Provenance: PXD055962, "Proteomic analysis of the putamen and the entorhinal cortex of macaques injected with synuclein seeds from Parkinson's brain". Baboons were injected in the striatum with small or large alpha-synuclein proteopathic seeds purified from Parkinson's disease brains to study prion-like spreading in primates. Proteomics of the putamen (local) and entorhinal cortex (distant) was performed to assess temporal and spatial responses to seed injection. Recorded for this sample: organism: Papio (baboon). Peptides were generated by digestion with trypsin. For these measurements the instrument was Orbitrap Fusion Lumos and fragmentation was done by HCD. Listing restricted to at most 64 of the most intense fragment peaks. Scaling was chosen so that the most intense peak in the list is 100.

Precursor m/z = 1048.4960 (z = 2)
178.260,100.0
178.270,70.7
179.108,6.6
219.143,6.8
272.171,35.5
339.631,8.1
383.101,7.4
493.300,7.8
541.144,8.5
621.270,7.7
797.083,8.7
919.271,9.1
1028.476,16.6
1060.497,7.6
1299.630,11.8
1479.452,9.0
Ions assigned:
  272.17 y2
  1028.48 y8
  1299.63 y11
Possible peptides:
1. GYIWNYGTLPQTWEDPR: toss-up